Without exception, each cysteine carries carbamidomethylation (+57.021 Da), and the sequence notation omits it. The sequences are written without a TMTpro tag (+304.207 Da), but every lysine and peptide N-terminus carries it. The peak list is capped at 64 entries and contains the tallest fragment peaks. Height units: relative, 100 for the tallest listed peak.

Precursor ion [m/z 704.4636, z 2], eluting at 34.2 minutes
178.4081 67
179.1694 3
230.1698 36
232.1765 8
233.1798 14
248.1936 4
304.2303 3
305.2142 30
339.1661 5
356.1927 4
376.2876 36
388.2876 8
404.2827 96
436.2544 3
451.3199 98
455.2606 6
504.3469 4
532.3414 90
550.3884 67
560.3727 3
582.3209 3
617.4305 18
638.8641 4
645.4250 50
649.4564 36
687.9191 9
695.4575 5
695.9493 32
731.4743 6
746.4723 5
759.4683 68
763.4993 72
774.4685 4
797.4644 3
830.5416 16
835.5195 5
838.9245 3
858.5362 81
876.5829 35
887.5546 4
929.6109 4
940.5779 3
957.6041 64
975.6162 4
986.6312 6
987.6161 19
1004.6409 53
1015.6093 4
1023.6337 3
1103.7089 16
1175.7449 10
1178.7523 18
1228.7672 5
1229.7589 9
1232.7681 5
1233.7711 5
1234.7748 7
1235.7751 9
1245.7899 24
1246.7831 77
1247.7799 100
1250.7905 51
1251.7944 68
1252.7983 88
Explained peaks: 305.2142 -> cleaved tag, 356.1927 -> QIN internal, 376.2876 -> a1, 404.2827 -> b1, 451.3199 -> y1, 455.2606 -> QINV internal, 504.3469 -> a2, 532.3414 -> b2, 550.3884 -> y2, 617.4305 -> a3, 645.4250 -> b3, 649.4564 -> y3, 695.4575 -> precursor-H2O^2, 695.9493 -> precursor-NH3^2, 731.4743 -> a4, 746.4723 -> y4-NH3, 759.4683 -> b4, 763.4993 -> y4, 830.5416 -> a5, 858.5362 -> b5, 876.5829 -> y5, 929.6109 -> a6, 940.5779 -> b6-NH3, 957.6041 -> b6, 987.6161 -> y6-NH3, 1004.6409 -> y6
Peptide: VQINVVK, secure, 99%
Molecular formula: C52[13C]14H116N12[15N]4O16
Theoretical neutral mass: 1406.9106 Da
Mass error: +1.4 ppm
Bond coverage: 6 of 6
From protein: Nesprin-2 (SYNE2, Q8WXH0)
Protein positions: 823-829
Observed mass: 1406.913 Da
Order not fixed by the main ion series: none

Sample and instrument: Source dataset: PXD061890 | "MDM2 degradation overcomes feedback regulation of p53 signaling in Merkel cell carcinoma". The sample comes from Homo sapiens. The proteins were cleaved with trypsin. Mass spectrometer Orbitrap Fusion Lumos, fragmentation HCD.